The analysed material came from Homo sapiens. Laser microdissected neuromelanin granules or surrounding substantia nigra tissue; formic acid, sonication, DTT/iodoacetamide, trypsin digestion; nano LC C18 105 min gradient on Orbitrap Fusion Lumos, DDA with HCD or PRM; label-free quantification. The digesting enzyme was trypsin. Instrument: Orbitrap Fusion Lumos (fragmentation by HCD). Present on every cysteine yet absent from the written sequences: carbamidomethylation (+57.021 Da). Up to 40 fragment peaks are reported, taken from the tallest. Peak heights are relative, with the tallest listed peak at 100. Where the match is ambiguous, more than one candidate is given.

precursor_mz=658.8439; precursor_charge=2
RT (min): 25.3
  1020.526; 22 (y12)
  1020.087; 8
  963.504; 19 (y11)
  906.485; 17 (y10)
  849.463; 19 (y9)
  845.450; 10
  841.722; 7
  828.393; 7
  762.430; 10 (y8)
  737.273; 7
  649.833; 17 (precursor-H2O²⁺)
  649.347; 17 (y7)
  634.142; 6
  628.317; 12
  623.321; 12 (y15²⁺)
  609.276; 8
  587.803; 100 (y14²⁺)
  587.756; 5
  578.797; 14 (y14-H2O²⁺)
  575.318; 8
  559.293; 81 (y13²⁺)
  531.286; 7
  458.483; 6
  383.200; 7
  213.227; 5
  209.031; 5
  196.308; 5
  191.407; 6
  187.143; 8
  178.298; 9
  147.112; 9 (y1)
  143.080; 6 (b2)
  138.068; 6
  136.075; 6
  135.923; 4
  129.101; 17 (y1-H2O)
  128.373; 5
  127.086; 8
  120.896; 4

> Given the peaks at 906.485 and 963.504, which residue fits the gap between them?
It works out to 57.019, which fits glycine (G) (residue mass 57.021).

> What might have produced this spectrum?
{"AAGPGGGSLASSSVAK": 0.99}

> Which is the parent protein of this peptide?
APC membrane recruitment protein 2 (AMER2, Q8N7J2), residues 144 to 159.

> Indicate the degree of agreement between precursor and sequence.
The calculated value is m/z 658.8439, and the resulting error is 0.0 ppm.

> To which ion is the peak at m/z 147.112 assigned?
Peak at m/z 147.112, assigned y1: the last residue (K), charge 1+.